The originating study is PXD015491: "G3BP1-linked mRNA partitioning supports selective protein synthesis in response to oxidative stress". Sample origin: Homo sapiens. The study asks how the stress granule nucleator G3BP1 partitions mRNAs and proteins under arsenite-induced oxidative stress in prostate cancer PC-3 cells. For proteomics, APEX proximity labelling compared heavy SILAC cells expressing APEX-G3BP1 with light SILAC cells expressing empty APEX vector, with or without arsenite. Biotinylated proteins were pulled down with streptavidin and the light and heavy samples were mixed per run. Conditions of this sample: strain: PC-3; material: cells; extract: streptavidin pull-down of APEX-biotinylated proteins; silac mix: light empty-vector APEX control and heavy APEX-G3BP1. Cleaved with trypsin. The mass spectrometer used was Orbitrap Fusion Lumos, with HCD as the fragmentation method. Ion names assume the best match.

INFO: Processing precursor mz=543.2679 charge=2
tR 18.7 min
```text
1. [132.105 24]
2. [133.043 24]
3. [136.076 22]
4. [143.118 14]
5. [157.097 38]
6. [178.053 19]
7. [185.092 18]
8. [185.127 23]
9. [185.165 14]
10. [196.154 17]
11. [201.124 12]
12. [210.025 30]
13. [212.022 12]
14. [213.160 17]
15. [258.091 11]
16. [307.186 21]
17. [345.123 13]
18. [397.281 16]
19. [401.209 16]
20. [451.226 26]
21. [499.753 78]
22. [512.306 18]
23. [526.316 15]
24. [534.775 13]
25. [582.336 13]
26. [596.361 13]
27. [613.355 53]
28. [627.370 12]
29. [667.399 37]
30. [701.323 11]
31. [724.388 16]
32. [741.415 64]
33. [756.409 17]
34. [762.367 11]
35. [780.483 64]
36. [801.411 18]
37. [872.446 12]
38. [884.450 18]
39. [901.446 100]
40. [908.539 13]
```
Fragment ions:
185.127	y1
397.281	y3
512.306	y4
613.355	y5
741.415	y6
901.446	y7
451.226	y7++
499.753	y8++
185.092	b2
345.123	b3
724.388	y6-NH3
157.097	a2
185.165	int(VL-CO)
213.160	int(VL)
258.091	int(PC(cam))
133.043	Imm-C(cam)
Candidates: {"SPC(cam)QTDVLR(+10)": 0.99}
PTMs: carbamidomethylation on C3 and a heavy SILAC label on R9
Precursor mass error: +0.2 ppm
Protein's organism: Homo sapiens
Residues whose order the peaks leave open: V7-L8